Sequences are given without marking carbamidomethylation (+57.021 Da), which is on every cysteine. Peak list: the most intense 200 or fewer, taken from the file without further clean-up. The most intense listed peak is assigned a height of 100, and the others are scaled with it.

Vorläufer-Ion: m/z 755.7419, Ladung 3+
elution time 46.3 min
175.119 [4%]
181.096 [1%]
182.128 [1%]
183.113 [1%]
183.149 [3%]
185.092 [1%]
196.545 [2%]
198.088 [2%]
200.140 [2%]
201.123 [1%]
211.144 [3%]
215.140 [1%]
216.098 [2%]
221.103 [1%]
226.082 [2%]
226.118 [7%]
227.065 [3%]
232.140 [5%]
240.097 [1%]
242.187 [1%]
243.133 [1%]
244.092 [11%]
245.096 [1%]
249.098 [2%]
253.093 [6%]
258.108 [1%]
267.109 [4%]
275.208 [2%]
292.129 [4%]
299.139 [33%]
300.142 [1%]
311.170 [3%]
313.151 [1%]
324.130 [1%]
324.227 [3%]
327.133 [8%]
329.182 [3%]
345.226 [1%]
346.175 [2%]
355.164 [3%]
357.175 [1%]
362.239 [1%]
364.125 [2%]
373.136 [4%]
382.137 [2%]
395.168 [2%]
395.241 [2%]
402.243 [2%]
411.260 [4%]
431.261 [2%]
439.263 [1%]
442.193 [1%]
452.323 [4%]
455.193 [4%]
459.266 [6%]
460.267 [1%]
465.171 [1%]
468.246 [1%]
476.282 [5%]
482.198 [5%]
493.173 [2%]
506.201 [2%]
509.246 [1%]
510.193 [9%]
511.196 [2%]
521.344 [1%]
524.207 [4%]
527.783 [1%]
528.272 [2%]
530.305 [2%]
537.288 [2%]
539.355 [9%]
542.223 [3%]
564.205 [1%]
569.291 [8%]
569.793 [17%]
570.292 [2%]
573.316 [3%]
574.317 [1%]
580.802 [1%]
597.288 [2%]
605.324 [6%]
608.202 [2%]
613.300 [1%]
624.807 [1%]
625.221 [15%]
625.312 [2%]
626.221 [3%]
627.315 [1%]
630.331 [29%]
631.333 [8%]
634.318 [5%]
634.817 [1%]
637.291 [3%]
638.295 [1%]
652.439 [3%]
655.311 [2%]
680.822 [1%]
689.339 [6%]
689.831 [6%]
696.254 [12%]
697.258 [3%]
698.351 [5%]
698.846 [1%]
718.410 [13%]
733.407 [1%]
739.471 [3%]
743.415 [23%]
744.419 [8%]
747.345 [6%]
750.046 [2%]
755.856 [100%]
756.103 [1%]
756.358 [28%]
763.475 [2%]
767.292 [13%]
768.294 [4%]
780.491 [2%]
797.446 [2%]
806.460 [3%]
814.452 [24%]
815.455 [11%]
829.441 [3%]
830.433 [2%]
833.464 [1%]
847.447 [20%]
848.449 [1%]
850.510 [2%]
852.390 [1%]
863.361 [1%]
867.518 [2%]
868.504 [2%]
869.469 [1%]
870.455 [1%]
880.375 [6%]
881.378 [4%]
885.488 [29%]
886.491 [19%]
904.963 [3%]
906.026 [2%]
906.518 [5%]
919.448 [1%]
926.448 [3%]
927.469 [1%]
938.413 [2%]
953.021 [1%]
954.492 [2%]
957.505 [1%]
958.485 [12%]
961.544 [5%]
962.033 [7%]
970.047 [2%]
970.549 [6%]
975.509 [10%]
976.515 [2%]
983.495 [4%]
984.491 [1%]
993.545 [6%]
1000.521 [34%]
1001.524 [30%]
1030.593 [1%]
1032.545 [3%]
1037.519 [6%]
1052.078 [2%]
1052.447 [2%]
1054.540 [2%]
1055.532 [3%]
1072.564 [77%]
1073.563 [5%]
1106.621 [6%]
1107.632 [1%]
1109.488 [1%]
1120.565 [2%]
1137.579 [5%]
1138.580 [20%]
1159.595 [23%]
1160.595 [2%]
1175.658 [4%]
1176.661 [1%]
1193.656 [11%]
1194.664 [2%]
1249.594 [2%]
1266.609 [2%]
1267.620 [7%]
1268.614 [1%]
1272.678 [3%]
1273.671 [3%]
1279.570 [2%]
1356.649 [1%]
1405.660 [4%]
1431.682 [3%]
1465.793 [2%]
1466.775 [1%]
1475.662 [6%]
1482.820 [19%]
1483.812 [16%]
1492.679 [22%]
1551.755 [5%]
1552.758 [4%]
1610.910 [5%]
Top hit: YYQSLKPLLSPQELENSKK (near certain)
PTMs: none
Chemical formula: C103H165N25O32
Calculated monoisotopic mass: 2264.2052 Da
Bond coverage: 15 of 18
Protein's organism: Sordaria macrospora
Measured neutral mass: 2264.204 Da
Stretches of unproven order: P7-L8
Ions assigned:
m/z 275.208: y2
m/z 299.139: a2
m/z 300.142: a2 isotope
m/z 311.170: internal QSL-H2O
m/z 313.151: internal SPQ
m/z 324.227: internal PLL
m/z 327.133: b2
m/z 329.182: internal QSL
m/z 362.239: y3
m/z 411.260: internal PLLS
m/z 442.193: internal SPQE
m/z 452.323: internal LKPL
m/z 455.193: b3
m/z 468.246: internal PQEL
m/z 476.282: y4
m/z 524.207: b4-H2O
m/z 527.783: y9-H2O^2
m/z 528.272: y9-NH3^2
m/z 542.223: b4
m/z 597.288: internal PQELE
m/z 605.324: y5
m/z 627.315: a5
m/z 637.291: b5-H2O
m/z 638.295: b5-H2O isotope
m/z 655.311: b5
m/z 718.410: y6
m/z 733.407: y13-NH3^2
m/z 797.446: y14-NH3^2
m/z 829.441: y7-H2O
m/z 830.433: y7-NH3
m/z 847.447: y7
m/z 848.449: y7 isotope
m/z 906.026: y16^2
m/z 957.505: y8-H2O
m/z 958.485: y8-NH3
m/z 961.544: y17-NH3^2
m/z 970.047: y17^2
m/z 975.509: y8
m/z 976.515: y8 isotope
m/z 993.545: b8
m/z 1054.540: y9-H2O
m/z 1055.532: y9-NH3
m/z 1072.564: y9
m/z 1073.563: y9 isotope
m/z 1106.621: b9
m/z 1107.632: b9 isotope
m/z 1159.595: y10
m/z 1160.595: y10 isotope
m/z 1175.658: b10-H2O
m/z 1176.661: b10-H2O isotope
m/z 1193.656: b10
m/z 1194.664: b10 isotope
m/z 1272.678: y11
m/z 1273.671: b11-NH3
m/z 1465.793: y13-NH3
m/z 1482.820: y13
m/z 1483.812: y13 isotope
m/z 1610.910: y14
Probably co-isolated: QVEQDLPVENDESHIANIGR (3+), giving y1 175.119, y2 232.140, y3 345.226, b3 357.175, y4 459.266, y5 530.305

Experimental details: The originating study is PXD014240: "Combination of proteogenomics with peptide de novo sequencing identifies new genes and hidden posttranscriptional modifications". Sampled organism(s): Sordaria macrospora. The sample: strain: R19027 (wild type); genotype: wild type; genome: PRJNA391581; material: mycelium; time: 7 days; medium: BMM liquid medium; method: trypsin digestion, pH 8. Protein digestion was performed with trypsin.